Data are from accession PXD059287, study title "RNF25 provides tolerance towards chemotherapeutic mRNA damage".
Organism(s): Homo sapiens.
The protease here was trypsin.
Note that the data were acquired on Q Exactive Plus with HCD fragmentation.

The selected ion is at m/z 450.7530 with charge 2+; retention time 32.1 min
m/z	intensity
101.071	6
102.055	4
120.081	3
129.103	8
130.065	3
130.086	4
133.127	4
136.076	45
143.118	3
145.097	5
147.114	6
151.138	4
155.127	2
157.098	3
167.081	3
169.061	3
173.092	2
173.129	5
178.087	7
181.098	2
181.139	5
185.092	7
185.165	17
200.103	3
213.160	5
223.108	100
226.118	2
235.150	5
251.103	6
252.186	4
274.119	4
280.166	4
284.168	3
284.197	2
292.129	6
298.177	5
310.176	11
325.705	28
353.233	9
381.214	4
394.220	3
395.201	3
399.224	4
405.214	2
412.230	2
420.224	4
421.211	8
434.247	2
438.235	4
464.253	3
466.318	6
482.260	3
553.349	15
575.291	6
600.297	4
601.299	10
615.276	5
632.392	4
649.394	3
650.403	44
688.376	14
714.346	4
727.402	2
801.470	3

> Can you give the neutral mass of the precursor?
Neutral mass: 899.491 Da; formula: (m/z − 1.00728) × 2.

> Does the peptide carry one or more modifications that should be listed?
Yep: a SILAC label on K8.

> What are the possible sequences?
SYPSLTTK[Label:2H(4)] 0.99

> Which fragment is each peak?
223.108 [a2] | 136.076 [immonium Y] | 650.403 [y6] | 325.705 [y6++] | 553.349 [y5] | 353.233 [y3] | 185.092 [PS internal] | 466.318 [y4] | 251.103 [b2] | 298.177 [PSL internal] | 151.138 [y1] | 252.186 [y2] | 632.392 [y6-H2O] | 399.224 [PSLT internal] | 280.166 [PSL-H2O internal] | 133.127 [y1-H2O] | 157.098 [PS-CO internal] | 167.081 [PS-H2O internal]

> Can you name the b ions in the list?
b2.

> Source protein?
116 kDa U5 small nuclear ribonucleoprotein component (EFTUD2, Q15029), residues 613 to 620.